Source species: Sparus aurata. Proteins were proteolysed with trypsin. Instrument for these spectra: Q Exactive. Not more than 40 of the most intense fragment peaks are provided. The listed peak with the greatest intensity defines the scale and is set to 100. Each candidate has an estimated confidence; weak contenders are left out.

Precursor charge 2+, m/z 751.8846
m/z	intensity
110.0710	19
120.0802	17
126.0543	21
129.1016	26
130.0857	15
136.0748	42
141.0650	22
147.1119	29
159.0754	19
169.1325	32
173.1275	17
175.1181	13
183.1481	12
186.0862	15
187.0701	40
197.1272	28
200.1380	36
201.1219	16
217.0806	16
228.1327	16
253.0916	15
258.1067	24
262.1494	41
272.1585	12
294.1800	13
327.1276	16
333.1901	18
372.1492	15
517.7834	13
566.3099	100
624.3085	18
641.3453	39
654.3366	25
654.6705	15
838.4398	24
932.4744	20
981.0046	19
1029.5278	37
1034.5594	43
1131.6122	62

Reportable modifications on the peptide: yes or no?
No.

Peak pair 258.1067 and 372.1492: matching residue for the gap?
Gap of 114.0425 observed, consistent with residue mass 114.0429 for asparagine (N).

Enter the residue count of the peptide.
13 residues long.

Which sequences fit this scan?
ADANPPVTIYQWK
Confidence in the match: 99%

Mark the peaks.
  566.3099 y(9)++
  1131.6122 y(9)
  1034.5594 y(8)
  136.0748 imm. Y
  187.0701 b(2)
  169.1325 internal PV-CO
  147.1119 y(1)
  197.1272 internal PV
  129.1016 y(1)-H2O
  258.1067 b(3)
  838.4398 y(6)
  159.0754 a(2)
  333.1901 y(2)
  624.3085 y(4)
  173.1275 internal VT-CO
  201.1219 internal VT
  130.0857 y(1)-NH3
  372.1492 b(4)
  186.0862 internal AN
  517.7834 y(8)++
  294.1800 internal PPV

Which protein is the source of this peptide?
Nectin cell adhesion molecule 1 (NECTIN1, A0A671XPF7), residues 268 to 280.

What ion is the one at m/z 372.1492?
That's b(4) at m/z 372.1492, in other words the first 4 residues (ADAN), charge 1+.

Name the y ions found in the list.
y1, y2, y4, y6, y8 and y9.

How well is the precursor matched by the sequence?
The calculated m/z comes out at 751.8855, for an error of -1.3 ppm.